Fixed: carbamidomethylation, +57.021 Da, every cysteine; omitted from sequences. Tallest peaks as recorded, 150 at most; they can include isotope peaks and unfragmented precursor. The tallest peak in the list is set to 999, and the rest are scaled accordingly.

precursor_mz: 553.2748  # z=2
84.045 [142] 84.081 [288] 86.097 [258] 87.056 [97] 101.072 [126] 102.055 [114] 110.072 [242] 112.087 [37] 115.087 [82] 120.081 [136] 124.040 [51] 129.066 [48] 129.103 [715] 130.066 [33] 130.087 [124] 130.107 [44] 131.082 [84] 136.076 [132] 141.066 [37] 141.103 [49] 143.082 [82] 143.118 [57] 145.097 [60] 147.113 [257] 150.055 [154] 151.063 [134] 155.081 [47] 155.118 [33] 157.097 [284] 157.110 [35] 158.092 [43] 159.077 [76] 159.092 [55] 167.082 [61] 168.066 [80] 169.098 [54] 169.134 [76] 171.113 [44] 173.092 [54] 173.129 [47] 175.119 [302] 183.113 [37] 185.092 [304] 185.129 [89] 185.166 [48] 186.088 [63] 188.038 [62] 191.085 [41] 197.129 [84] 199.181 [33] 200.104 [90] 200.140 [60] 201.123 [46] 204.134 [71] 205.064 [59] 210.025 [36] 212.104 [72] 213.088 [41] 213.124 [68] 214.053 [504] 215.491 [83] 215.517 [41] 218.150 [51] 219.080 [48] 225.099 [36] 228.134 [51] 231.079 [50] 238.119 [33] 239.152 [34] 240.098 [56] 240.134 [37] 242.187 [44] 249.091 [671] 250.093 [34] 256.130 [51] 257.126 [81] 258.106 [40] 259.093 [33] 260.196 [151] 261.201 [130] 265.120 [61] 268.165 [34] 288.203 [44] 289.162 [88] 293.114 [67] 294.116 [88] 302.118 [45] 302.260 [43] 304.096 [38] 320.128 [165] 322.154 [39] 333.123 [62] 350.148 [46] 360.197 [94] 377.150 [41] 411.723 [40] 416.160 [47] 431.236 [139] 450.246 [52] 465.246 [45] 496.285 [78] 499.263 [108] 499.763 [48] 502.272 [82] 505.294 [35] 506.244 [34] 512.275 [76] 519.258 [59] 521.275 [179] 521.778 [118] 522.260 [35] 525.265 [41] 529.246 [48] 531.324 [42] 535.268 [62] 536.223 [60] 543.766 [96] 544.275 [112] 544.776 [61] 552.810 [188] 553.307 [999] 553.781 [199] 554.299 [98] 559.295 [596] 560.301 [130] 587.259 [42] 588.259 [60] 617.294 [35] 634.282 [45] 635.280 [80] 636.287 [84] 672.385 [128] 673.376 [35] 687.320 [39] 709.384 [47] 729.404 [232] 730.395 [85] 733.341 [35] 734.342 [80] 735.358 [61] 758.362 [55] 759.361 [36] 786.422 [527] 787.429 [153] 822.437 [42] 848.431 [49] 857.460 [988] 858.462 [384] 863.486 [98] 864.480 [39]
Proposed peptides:
  TM(ox)AGGLGAAAGGR (confident, 99%)
Theoretical neutral mass: 1104.5346 Da; Mass error: +0.4 ppm; Explained intensity: 39%; Bond coverage: 10 of 12; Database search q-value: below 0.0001; From protein: Uncharacterized protein (Esi_0176_0004, D8LGP9); Location: 772-784; Order taken from the database: T1-M2
Explained peaks: 86.10: imm L/I, 112.09: imm R-17, 157.11: y1-18, 158.09: y1-17, 175.12: y1, 185.09: b2-64, 186.09: AGG internal, 200.10: GAA internal, 228.13: GGL internal, 231.08: b2-18, 249.09: b2, 250.09: b2 iso1, 256.13: b3-64, 257.13: AAGG internal, 289.16: y3, 302.12: b3-18, 320.13: b3, 333.12: M(ox)AGG internal, 360.20: y4, 377.15: b4, 416.16: b5-18, 431.24: y5, 502.27: y6, 521.28: prec-64^2+, 521.78: prec-64^2+ iso1, 529.25: b6-18, 544.28: prec-18^2+, 544.78: prec-18^2+ iso1, 559.30: y7, 560.30: y7 iso1, 672.39: y8, 729.40: y9, 786.42: y10, 787.43: y10 iso1, 857.46: y11, 858.46: y11 iso1

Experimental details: The material is from Ectocarpus siliculosus. Experimental condition: strain: Ec32; material: histones from isolated nuclei; extract: acid-extracted histones, SDS-PAGE gel band, protease digest. Proteins were cut into peptides with trypsin. Mass spectrometer Q Exactive HF-X, fragmentation HCD.